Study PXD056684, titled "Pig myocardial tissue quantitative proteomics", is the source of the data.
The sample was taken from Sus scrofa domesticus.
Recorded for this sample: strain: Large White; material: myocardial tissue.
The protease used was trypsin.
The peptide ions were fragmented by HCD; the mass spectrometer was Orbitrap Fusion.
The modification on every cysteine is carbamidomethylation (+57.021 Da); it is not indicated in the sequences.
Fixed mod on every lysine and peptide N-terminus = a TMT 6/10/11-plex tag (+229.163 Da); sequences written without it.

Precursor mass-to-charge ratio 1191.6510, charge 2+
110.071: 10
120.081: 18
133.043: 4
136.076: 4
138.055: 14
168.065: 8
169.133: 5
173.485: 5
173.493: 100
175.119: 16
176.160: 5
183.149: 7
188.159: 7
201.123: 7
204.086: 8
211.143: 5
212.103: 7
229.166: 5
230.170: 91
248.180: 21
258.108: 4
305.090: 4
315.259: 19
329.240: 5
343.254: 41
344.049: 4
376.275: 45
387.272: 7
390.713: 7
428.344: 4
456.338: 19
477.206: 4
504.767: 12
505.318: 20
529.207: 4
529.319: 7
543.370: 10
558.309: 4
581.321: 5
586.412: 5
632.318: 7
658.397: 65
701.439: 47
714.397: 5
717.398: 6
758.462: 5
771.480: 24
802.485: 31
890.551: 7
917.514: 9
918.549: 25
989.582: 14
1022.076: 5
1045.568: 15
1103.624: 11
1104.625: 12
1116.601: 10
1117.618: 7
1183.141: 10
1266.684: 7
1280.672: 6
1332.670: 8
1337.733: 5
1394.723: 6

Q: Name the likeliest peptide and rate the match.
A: LLSN(deam)LFANYAGADTPVEK - 99%

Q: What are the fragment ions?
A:
| m/z | ion |
|---|---|
| 120.08 | imm(F) |
| 136.08 | imm(Y) |
| 201.12 | internal LS |
| 230.17 | tag ion |
| 315.26 | a1 |
| 343.25 | b1 |
| 376.28 | y1 |
| 428.34 | a2 |
| 456.34 | b2 |
| 505.32 | y2 |
| 543.37 | b3 |
| 658.40 | b4 |
| 701.44 | y4 |
| 771.48 | b5 |
| 802.49 | y5 |
| 890.55 | a6 |
| 917.51 | y6 |
| 918.55 | b6 |
| 989.58 | b7 |
| 1045.57 | y8 |
| 1103.62 | b8 |
| 1104.63 | b8 M+1 |
| 1116.60 | y9 |
| 1183.14 | precursor-NH3++ |
| 1266.68 | b9 |
| 1337.73 | b10 |

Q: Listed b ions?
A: b1, b2, b3, b4, b5, b6, b7, b8, b9 and b10.